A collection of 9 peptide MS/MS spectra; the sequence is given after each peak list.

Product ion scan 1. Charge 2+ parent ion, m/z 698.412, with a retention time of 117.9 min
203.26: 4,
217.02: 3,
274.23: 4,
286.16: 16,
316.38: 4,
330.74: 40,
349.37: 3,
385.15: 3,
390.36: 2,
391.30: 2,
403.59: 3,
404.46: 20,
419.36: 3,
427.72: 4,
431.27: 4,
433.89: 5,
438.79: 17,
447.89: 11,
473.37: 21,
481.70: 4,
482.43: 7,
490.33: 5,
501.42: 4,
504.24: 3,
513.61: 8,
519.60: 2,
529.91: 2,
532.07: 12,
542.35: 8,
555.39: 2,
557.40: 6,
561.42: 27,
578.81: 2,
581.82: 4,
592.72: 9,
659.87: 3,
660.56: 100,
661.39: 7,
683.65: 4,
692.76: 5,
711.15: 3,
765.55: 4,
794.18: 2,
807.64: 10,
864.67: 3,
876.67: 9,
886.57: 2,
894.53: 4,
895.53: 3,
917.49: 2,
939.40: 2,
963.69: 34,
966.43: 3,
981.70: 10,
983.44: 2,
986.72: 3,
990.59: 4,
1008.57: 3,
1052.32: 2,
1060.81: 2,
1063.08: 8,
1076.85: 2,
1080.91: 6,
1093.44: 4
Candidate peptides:
- (tmtpro)-NAAVFSSVLAL - 99%
Bonds covered: 9 of 10
Fragment annotation: b4 660.56, b7-H2O 963.69, b3 561.42, b2-NH3 473.37, b5 807.64, b7 981.70, b6-H2O 876.67, b4 13C 661.39, b2 490.33, b6 894.53, y2 203.26, y3 316.38, b6 13C 895.53, b1 419.36

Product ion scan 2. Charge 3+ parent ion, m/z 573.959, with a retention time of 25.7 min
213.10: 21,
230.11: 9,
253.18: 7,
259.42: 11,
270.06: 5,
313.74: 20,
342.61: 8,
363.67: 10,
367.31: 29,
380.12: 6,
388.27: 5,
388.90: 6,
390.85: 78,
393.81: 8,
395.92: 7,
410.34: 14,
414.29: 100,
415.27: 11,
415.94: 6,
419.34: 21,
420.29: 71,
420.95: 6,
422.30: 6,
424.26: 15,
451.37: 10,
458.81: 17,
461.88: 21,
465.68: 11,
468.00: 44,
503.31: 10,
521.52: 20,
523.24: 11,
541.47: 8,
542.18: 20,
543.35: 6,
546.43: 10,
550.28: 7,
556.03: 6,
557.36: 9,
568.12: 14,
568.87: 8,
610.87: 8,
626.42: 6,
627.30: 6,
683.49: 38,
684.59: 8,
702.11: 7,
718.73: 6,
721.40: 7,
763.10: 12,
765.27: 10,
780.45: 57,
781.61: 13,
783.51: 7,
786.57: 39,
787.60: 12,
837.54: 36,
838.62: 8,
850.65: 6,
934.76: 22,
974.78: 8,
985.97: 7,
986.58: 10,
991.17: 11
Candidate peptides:
- (tmtpro)-DPGPDPGPGPDPAAR - 99%
Bonds covered: 8 of 14
Fragment annotation: y4 414.29, y8++ 390.85, b1 420.29, y8 780.45, y10++ 468.00, b5 786.57, y7 683.49, y9 837.54, y9++ 419.34, b7-H2O++ 461.88, y6++ 313.74, y10-H2O++ 458.81, precursor-H2O+++ 568.12, y9-H2O++ 410.34, y8 13C 781.61, b5 13C 787.60, b2++ 259.42, y4 13C 415.27, a3 546.43, y9 13C 838.62, y7++ 342.61, y7 13C 684.59, y6 626.42

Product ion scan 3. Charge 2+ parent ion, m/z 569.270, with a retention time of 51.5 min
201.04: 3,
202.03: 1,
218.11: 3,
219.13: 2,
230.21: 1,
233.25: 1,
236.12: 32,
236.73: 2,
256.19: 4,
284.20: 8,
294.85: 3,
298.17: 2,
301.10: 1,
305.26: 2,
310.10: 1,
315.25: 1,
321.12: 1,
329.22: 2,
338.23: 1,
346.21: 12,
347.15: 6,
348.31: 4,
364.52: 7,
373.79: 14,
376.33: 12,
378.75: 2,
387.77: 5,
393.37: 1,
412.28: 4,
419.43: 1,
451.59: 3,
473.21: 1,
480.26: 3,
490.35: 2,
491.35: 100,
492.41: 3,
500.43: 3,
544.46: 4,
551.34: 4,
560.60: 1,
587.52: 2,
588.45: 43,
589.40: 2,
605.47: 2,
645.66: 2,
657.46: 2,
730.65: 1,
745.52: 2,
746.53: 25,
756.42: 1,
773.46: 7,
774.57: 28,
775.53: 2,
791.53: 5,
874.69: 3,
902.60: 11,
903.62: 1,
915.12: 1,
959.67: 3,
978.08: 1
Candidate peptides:
- (tmtpro)-ADPWQGC(cam) - 99%
Bonds covered: 6 of 6
Fragment annotation: b2 491.35, b3 588.45, y2 236.12, b4 774.57, a4 746.53, y3-H2O 346.21, b1 376.33, b5 902.60, b6 959.67, a5 874.69, y2-H2O 218.11, b2 13C 492.41, b3 13C 589.40, b4 13C 775.53, b5 13C 903.62

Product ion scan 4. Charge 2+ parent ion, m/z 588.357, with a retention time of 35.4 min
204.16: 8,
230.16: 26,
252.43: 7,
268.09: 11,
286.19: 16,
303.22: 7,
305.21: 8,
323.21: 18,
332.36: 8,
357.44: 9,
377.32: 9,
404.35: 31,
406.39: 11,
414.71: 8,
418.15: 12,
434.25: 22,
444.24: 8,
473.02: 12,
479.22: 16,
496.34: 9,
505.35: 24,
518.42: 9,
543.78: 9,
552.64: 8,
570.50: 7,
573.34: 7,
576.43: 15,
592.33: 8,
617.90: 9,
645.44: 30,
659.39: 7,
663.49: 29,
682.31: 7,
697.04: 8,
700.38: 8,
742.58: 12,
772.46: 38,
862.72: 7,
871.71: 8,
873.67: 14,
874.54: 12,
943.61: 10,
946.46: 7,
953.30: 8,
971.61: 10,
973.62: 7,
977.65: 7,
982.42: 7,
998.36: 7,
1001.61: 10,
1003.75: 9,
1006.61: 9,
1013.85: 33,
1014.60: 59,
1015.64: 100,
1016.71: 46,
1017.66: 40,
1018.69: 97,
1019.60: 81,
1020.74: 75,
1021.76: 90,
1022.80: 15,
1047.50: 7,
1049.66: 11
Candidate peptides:
- (tmtpro)-VTASPLQR - 90%
Bonds covered: 6 of 7
Fragment annotation: y7 772.46, b1 404.35, b4-H2O 645.44, b4 663.49, b2 505.35, y2-NH3 286.19, b3 576.43, b6 873.67, b5-H2O 742.58, b7 1001.61, y4-NH3 496.34, a7 973.62, y2 303.22

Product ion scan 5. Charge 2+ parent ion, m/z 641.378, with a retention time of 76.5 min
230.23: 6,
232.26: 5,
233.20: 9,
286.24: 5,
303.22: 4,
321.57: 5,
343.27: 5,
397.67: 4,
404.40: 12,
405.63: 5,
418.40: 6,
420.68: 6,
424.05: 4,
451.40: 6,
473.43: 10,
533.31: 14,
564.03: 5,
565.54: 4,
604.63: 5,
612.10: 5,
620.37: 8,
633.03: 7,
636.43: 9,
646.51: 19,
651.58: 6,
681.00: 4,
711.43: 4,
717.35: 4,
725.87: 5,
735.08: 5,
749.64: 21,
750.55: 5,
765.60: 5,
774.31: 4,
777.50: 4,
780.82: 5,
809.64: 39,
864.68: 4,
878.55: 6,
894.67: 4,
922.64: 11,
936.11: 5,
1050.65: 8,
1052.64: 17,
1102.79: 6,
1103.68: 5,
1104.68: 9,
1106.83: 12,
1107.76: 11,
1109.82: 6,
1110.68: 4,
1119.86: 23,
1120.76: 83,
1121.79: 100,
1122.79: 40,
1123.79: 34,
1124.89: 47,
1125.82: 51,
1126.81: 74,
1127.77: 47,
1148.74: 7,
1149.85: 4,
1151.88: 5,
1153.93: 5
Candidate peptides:
- (tmtpro)-VELYLGQR - 90%
Bonds covered: 7 of 7
Fragment annotation: b4 809.64, y6 749.64, b3 646.51, b2 533.31, b1 404.40, b5 922.64, b7 1107.76, y4 473.43, y5 636.43, y7 878.55, y6 13C 750.55, y3-NH3 343.27, y2-NH3 286.24, y2 303.22, a5 894.67

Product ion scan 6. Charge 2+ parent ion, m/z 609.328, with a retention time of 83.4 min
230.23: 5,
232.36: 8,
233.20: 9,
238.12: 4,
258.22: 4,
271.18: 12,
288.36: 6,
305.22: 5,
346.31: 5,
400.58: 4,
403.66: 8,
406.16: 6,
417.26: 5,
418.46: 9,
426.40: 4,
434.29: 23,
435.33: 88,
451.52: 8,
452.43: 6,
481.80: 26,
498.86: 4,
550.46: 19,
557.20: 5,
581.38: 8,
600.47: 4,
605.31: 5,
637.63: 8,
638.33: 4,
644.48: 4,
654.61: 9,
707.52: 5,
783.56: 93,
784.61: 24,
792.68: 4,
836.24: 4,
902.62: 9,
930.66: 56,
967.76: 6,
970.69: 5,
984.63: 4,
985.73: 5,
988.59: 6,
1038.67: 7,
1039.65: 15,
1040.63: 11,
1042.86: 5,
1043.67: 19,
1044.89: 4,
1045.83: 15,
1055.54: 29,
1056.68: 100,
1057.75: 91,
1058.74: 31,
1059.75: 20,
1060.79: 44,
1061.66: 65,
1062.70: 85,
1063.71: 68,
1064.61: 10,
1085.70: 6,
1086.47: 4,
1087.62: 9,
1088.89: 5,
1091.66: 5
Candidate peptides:
- (tmtpro)-EFSDFIR - 99%
Bonds covered: 6 of 6
Fragment annotation: b4 783.56, y3 435.33, b5 930.66, b1 434.29, b6 1043.67, y4 550.46, y2-NH3 271.18, y3-NH3 418.46, a5 902.62, y5 637.63, b2 581.38, y2 288.36, precursor-H2O++ 600.47

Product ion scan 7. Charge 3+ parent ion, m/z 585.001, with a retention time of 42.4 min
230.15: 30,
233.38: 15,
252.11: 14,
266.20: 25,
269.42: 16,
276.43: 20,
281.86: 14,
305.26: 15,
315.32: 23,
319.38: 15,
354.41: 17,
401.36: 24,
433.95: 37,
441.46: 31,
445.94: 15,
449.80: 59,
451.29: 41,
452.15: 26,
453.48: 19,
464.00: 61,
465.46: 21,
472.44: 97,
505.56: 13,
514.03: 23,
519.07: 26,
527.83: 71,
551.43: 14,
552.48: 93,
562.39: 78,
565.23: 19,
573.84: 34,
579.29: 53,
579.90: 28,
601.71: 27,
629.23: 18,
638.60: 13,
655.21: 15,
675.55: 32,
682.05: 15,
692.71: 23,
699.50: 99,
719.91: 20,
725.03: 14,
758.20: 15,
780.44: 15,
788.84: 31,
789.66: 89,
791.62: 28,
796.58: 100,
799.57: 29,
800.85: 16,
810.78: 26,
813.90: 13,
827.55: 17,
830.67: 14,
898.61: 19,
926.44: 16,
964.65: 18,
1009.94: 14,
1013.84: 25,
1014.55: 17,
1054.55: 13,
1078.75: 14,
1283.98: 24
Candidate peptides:
- (tmtpro)-QELNHQFTK(tmtpro) - 99%
Bonds covered: 7 of 8
Fragment annotation: y3 699.50, y2 552.48, b4 789.66, b2 562.39, b6++ 527.83, b5++ 464.00, precursor-H2O+++ 579.29, y1 451.29, b3 675.55, b7++ 601.71, b6-H2O++ 519.07, y5 964.65, y4 827.55, b5 926.44, y6 1078.75, b6 1054.55

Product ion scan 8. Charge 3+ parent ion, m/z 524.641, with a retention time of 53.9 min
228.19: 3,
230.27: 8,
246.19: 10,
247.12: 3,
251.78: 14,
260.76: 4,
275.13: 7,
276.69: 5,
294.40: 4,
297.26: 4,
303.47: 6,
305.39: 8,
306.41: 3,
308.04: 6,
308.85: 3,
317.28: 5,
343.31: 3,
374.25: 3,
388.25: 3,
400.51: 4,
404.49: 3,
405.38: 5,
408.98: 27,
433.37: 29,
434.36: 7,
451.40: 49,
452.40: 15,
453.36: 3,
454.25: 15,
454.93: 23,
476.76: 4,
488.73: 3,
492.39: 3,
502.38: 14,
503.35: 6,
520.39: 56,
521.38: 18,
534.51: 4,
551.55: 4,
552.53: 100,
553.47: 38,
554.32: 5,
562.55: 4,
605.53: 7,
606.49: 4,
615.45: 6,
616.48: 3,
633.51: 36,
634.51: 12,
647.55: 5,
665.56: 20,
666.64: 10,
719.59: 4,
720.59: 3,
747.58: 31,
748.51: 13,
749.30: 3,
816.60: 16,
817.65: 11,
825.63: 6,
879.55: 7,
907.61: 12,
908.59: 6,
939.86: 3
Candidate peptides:
- (tmtpro)-QSLNC(cam)LTK(tmtpro) - 99%
Bonds covered: 7 of 7
Fragment annotation: y2 552.53, b2 520.39, y1 451.40, y2 13C 553.47, b3 633.51, b4 747.58, b1 433.37, y3 665.56, b2 13C 521.38, b5++ 454.25, y1 13C 452.40, b4 13C 748.51, b5 907.61, b3 13C 634.51, y3 13C 666.64, a3 605.53, b5 13C 908.59, y4 825.63, b3-H2O 615.45, a1 405.38, y3-H2O 647.55, a2 492.39

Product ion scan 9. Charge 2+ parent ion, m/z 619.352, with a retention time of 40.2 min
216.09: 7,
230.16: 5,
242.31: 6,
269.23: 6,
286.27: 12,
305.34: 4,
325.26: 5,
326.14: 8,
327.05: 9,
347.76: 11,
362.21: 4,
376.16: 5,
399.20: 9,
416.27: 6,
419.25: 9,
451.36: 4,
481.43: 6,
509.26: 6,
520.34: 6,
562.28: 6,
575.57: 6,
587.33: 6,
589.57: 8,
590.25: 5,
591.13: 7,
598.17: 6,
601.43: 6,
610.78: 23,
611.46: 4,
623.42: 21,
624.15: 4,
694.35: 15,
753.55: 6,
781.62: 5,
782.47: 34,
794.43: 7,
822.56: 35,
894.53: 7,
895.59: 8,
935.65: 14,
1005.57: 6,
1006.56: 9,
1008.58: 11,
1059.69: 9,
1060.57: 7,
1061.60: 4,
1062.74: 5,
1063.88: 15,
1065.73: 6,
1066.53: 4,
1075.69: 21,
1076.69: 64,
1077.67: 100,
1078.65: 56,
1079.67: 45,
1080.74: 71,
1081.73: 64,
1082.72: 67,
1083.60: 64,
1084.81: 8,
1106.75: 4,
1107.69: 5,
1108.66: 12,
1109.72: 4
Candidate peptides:
- (tmtpro)-GFNAQLQR - 90%
Bonds covered: 7 of 7
Fragment annotation: b5 822.56, precursor-H2O++ 610.78, b3 623.42, b4 694.35, b7 1063.88, b6 935.65, y2-NH3 286.27, y3 416.27, b2 509.26, a2 481.43, b1 362.21

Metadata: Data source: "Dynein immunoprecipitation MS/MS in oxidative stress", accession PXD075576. Source species: Homo sapiens. Proteins were cut into peptides with trypsin. Fragmentation: HCD; instrument: Orbitrap Eclipse. The fragment scans are low resolution (about ±0.5 m/z).